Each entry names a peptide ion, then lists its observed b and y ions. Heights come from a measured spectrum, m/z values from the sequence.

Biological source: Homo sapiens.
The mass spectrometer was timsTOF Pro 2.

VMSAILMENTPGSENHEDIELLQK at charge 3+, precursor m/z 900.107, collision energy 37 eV
pk 372.2367 11 "y6++"
pk 388.2554 50 "y3"
pk 389.1853 33 "b4"
pk 501.3395 70 "y4"
pk 502.2694 100 "b5"
pk 562.8010 34 "y9++"
pk 615.3535 54 "b6"
pk 630.3821 30 "y5"
pk 746.3939 23 "b7"
pk 804.8969 32 "y14++"
pk 855.4207 40 "y15++"
pk 875.4365 25 "b8"
pk 912.4421 76 "y16++"
pk 976.9634 47 "y17++"
pk 989.4794 14 "b9"
pk 1034.9694 36 "b19++"
pk 1042.4836 49 "y18++"
pk 1090.5271 15 "b10"
pk 1099.0258 40 "y19++"
pk 1099.4906 13 "b20++"
pk 1155.5677 39 "y20++"
pk 1156.0327 22 "b21++"
pk 1234.6023 72 "y22++"
pk 1300.1226 33 "y23++"

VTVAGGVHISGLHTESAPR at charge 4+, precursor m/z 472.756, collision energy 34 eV
pk 343.2088 67 "y3"
pk 399.1987 100 "y7++"
pk 430.2408 92 "y4"
pk 559.2834 71 "y5"
pk 652.8389 67 "y12++"
pk 660.3311 87 "y6"
pk 797.3900 44 "y7"
pk 967.4955 50 "y9"
pk 1054.5276 51 "y10"
pk 1167.6117 14 "y11"

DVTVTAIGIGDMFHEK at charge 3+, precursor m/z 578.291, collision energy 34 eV
pk 215.1026 13 "b2"
pk 276.1554 100 "y2"
pk 516.2664 46 "b5"
pk 517.2422 30 "y9++"
pk 573.7842 77 "y10++"
pk 759.8847 63 "y14++"
pk 927.5146 40 "b10"
pk 1042.5415 31 "b11"
pk 1146.5612 42 "y10"

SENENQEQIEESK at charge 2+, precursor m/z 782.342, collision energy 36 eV
pk 234.1448 41 "y2"
pk 331.1248 53 "b3"
pk 363.1874 72 "y3"
pk 460.1674 55 "b4"
pk 492.2300 37 "y4"
pk 605.3141 48 "y5"
pk 702.2689 32 "b6"
pk 733.3727 100 "y6"
pk 831.3115 46 "b7"
pk 862.4153 25 "y7"
pk 990.4738 46 "y8"
pk 1072.4541 26 "b9"
pk 1104.5167 22 "y9"
pk 1233.5593 34 "y10"
pk 1476.6449 8 "y12"

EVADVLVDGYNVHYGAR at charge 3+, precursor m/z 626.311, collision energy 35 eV
pk 229.1183 46 "b2"
pk 303.1775 48 "y3"
pk 408.7092 68 "y7++"
pk 415.1823 84 "b4"
pk 466.2408 80 "y4"
pk 490.2408 41 "y8++"
pk 514.2507 37 "b5"
pk 518.7516 80 "y9++"
pk 576.2651 100 "y10++"
pk 603.2997 90 "y5"
pk 625.7993 49 "y11++"
pk 627.3348 19 "b6"
pk 682.3413 71 "y12++"
pk 702.3682 28 "y6"
pk 706.3463 33 "b13++"
pk 731.8755 5 "y13++"
pk 789.3890 23 "y14++"
pk 816.3887 34 "b15++"
pk 816.4111 23 "y7"
pk 824.9075 42 "y15++"
pk 979.4744 23 "y8"
pk 1036.4958 33 "y9"
pk 1061.5150 55 "b10"
pk 1151.5228 49 "y10"
pk 1250.5913 42 "y11"
pk 1363.6753 37 "y12"
pk 1462.7438 6 "y13"

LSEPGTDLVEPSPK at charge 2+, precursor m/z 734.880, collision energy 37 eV
pk 201.1234 100 "b2"
pk 428.2504 89 "y4"
pk 557.2930 100 "y5"
pk 656.3614 75 "y6"
pk 769.4454 72 "y7"
pk 884.4724 54 "y8"
pk 912.4673 11 "b9"
pk 1042.5415 27 "y10"
pk 1139.5942 49 "y11"